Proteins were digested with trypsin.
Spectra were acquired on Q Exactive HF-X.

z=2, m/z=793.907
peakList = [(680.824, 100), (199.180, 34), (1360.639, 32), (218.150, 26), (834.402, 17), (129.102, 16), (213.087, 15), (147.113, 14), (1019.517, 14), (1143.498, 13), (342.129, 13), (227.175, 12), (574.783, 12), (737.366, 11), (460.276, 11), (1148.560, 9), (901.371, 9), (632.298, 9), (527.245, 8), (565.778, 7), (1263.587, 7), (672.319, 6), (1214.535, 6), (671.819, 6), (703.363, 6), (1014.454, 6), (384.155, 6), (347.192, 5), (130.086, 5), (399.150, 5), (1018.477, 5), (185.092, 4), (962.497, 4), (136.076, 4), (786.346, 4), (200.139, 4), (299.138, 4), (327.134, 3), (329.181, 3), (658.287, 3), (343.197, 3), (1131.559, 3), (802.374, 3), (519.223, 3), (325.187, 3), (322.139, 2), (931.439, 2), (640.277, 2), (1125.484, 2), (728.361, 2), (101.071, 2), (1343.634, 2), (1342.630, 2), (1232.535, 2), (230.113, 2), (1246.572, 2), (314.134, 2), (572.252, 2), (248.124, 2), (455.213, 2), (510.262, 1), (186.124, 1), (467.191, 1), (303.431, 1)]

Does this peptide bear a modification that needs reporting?
Nope.

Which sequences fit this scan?
1. ILPDEGKMQDLEAK, firm

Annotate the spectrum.
680.824: y12++, 199.180: a2, 1360.639: y12, 218.150: y2, 834.402: y7, 129.102: y1-H2O, 213.087: int PD, 147.113: y1, 1019.517: y9, 342.129: int PDE, 227.175: b2, 574.783: y10++, 737.366: y13++, 460.276: y4, 1148.560: y10, 632.298: y11++, 527.245: int PDEGK, 565.778: y10-H2O++, 1263.587: y11, 672.319: y12-H2O++ isotope, 671.819: y12-H2O++, 703.363: y6, 347.192: y3, 130.086: y1-NH3, 399.150: int PDEG, 185.092: int PD-CO, 962.497: y8, 200.139: y2-H2O, 329.181: y3-H2O, 658.287: int PDEGKM, 728.361: y13-H2O++, 101.071: imm Q, 1343.634: y12-H2O isotope, 1342.630: y12-H2O, 455.213: int LPDE, 510.262: y9++, 186.124: int GK

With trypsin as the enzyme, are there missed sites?
n = 1; after K7.